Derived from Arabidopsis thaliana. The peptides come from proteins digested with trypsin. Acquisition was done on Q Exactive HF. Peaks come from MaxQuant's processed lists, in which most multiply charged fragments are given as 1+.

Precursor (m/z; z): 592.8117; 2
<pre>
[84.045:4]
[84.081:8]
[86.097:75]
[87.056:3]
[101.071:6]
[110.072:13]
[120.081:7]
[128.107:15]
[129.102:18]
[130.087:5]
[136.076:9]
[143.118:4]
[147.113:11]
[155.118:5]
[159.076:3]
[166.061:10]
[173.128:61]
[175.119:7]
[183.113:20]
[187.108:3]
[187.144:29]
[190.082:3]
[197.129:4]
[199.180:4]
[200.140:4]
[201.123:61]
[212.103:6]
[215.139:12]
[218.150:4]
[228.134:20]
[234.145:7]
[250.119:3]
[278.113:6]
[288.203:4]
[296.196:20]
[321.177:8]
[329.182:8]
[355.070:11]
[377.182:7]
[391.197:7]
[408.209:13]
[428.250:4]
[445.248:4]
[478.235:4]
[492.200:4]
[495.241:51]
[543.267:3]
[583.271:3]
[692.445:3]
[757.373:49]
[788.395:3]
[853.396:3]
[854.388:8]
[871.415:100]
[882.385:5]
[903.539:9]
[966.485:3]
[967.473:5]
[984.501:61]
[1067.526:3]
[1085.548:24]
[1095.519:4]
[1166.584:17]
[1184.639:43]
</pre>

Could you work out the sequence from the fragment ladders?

Precursor (2+) at m/z 592.8117: neutral mass 1183.609 Da.

y series, reading in from the C-terminus, initial value water plus a proton (19.018):
y1 147.113: +128.095 = K
y2 234.145: +87.032 = S
y3 321.177: +87.032 = S
y4 408.209: +87.032 = S
y5 495.241: +87.032 = S
y7 757.373: +262.132 = maybe V + Y; order not shown
y8 871.415: +114.042 = N
y9 984.501: +113.086 = L/I
y10 1085.548: +101.047 = T
From the final y ion to the whole peptide (MH+): 99.07 = V

b series, read from the N-terminus, starting from a proton (1.007):
b2 201.123: +200.116 = maybe L/I + S, or T + V; order not shown
b4 428.250: +227.127 = maybe A + R, or L/I + N, or Q + V; order not shown

These singly charged ions give only part of the sequence: VTLN<262.132>SSSSK. Leu and Ile weigh the same, so both are written L.

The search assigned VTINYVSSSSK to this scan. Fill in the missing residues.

YV accounts for the 262.132 gap (calc. 262.132).
Peptide mass: 1183.608 Da (calculated).

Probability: 99%
Fragment assignments: 84.081 [Imm-K-NH3], 86.097 [Imm-L/I], 87.056 [Imm-N], 129.102 [y1-H2O], 130.087 [y1-NH3], 136.076 [Imm-Y], 147.113 [y1], 173.128 [a2], 183.113 [b2-H2O], 187.108 [internal VS], 187.144 [internal TI-CO], 197.129 [internal TI-H2O], 200.140 [internal IN-CO], 201.123 [b2], 215.139 [internal TI], 228.134 [internal IN], 234.145 [y2], 250.119 [internal NY-CO], 278.113 [internal NY], 296.196 [b3-H2O], 321.177 [y3], 329.182 [internal TIN], 377.182 [internal NYV], 391.197 [internal INY], 408.209 [y4], 428.250 [b4], 495.241 [y5], 757.373 [y7], 854.388 [y8-NH3], 871.415 [y8], 966.485 [y9-H2O], 967.473 [y9-NH3], 984.501 [y9], 1085.548 [y10]